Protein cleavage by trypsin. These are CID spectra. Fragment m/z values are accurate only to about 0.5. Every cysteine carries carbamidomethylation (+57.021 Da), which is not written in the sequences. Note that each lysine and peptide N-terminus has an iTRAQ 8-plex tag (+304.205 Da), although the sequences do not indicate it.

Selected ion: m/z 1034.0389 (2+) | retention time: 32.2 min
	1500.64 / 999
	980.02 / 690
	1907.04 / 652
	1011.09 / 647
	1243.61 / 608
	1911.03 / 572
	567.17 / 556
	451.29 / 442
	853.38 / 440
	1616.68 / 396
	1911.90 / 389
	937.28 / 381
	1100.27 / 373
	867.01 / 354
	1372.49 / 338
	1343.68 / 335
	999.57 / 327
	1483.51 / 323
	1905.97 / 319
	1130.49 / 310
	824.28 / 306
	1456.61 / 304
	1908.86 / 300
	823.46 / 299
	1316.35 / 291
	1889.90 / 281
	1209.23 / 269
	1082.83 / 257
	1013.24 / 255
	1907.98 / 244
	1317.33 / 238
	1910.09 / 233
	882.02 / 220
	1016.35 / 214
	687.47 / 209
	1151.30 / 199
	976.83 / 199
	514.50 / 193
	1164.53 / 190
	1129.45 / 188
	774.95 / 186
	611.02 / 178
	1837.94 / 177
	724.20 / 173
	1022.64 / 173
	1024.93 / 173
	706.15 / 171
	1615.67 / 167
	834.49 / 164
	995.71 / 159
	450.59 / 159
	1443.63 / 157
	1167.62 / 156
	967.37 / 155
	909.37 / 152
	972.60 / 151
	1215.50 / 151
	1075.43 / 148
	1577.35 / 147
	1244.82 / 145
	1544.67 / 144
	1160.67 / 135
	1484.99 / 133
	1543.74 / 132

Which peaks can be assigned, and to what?
  451.29 y1
  724.20 y3
  853.38 y4
  967.37 y5
  1130.49 y6
  1243.61 y7
  1372.49 y8
  1500.64 y9
  1615.67 y10
  567.17 b2
  824.28 b4
  937.28 b5
  1343.68 b8
  1456.61 b9
  1616.68 b10
  909.37 a5
  1024.93 p-18^2

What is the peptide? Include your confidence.
#1 FDQELYNELCK (99%)

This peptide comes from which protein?
26S proteasome regulatory subunit RPN7 (RPN7, Q06103), residues 94 to 104.